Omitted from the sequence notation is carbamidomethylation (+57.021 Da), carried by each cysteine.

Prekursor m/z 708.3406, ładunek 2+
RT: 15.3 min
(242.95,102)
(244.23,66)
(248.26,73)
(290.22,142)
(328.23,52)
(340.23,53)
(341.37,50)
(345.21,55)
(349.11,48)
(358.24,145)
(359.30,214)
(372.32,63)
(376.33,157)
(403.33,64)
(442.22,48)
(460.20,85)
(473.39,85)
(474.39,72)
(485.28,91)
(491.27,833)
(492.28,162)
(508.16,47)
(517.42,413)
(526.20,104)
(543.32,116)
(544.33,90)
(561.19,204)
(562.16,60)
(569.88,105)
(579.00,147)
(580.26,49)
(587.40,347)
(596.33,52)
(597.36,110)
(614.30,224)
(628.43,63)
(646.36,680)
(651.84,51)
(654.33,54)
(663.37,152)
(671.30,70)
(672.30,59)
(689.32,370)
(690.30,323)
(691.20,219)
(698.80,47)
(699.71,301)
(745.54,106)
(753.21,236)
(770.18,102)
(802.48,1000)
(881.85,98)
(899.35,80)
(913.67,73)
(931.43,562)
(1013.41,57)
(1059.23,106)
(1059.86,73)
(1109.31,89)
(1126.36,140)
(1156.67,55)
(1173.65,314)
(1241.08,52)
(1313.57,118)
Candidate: IENQEGVENIDR (firm)
Chemical formula: C57H94N18O24
Error: -1.5 ppm
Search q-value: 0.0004
Source protein: Pyruvate kinase (pyk, A0A5D0WHD3)
Protein's organism: Acetobacterium wieringae
Measured neutral mass: 1414.667 Da
Order not fixed by the main ion series: N3-Q4, D11-R12
Annotation:
(242.95,102) = none
(244.23,66) = none
(248.26,73) = none
(290.22,142) = y2
(328.23,52) = none
(340.23,53) = b3-NH3
(341.37,50) = none
(345.21,55) = none
(349.11,48) = none
(358.24,145) = none
(359.30,214) = none
(372.32,63) = none
(376.33,157) = none
(403.33,64) = y3
(442.22,48) = none
(460.20,85) = none
(473.39,85) = none
(474.39,72) = none
(485.28,91) = b4
(491.27,833) = none
(492.28,162) = none
(508.16,47) = none
(517.42,413) = y4
(526.20,104) = none
(543.32,116) = none
(544.33,90) = none
(561.19,204) = none
(562.16,60) = none
(569.88,105) = none
(579.00,147) = none
(580.26,49) = none
(587.40,347) = y10^2
(596.33,52) = b5-H2O
(597.36,110) = b5-NH3
(614.30,224) = b5
(628.43,63) = y5-H2O
(646.36,680) = y5
(651.84,51) = y11^2
(654.33,54) = b6-NH3
(663.37,152) = none
(671.30,70) = b6
(672.30,59) = none
(689.32,370) = none
(690.30,323) = none
(691.20,219) = none
(698.80,47) = none
(699.71,301) = precursor-H2O^2
(745.54,106) = y6
(753.21,236) = none
(770.18,102) = none
(802.48,1000) = y7
(881.85,98) = none
(899.35,80) = b8
(913.67,73) = none
(931.43,562) = y8
(1013.41,57) = b9
(1059.23,106) = none
(1059.86,73) = none
(1109.31,89) = none
(1126.36,140) = none
(1156.67,55) = y10-NH3
(1173.65,314) = y10
(1241.08,52) = none
(1313.57,118) = none

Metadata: The study's record names Acetobacterium wieringae and Anaerotignum neopropionicum DSM 3847. The study asks how a synthetic co-culture of the carboxydotrophic acetogen Acetobacterium wieringae strain JM and the propionigenic Anaerotignum neopropionicum converts carbon monoxide into propionate. Co-cultures grown on CO with acetate were sampled for proteomics at the acetogenic phase (day 4) and at later propionigenic phases (days 11 and 15); gel lanes were cut into slices and measured separately. Sample conditions: strain: Acetobacterium wieringae strain JM + Anaerotignum neopropionicum DSM 3847; material: cell pellet; treatment: carbon monoxide with 20 mM acetate; medium: basal medium with 1 mM formate, 0.1 g/L yeast extract, 20 mM acetate, CO/N2/CO2 (50:30:20) headspace; time: day 4; extract: SDS lysate, in-gel trypsin digest; fraction: gel slice 2. Digest: trypsin. Precursors were fragmented using CID; instrument: LTQ Orbitrap. Fragment tolerance: 0.5 m/z.